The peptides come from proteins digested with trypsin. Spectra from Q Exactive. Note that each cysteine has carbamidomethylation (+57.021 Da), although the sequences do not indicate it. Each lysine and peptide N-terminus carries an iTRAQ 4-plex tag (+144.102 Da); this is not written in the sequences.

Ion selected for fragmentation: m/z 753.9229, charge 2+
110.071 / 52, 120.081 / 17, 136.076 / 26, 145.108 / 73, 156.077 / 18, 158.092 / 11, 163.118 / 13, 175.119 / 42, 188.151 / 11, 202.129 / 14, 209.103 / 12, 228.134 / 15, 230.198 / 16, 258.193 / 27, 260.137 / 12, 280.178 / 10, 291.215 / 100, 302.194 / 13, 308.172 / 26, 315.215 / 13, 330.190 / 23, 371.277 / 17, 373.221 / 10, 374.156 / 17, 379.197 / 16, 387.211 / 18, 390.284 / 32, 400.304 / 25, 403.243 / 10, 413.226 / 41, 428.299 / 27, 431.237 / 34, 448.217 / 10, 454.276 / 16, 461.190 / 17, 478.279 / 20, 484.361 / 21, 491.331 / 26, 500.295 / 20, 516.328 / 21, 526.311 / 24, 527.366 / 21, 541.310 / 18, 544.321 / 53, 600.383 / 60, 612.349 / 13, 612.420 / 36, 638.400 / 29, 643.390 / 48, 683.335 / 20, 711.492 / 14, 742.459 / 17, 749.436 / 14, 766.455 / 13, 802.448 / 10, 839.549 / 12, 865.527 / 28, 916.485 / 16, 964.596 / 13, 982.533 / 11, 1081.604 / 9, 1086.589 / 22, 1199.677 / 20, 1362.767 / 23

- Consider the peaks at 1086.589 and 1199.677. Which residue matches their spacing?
  The difference is 113.088, which corresponds to leucine or isoleucine (L/I), residue mass 113.084.

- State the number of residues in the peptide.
  A total of 13 residues.

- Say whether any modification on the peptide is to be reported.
  No, none.

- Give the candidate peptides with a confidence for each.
  YLGINSDGLVVGR
Probability: 99%

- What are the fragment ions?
  y1 at 175.119, y6 at 600.383, y8 at 802.448, y9 at 916.485, y11 at 1086.589, y12 at 1199.677, b1 at 308.172, b3 at 478.279, y1-NH3 at 158.092, b2-H2O at 403.243, a1 at 280.178, imm(Y) at 136.076, intact tag at 145.108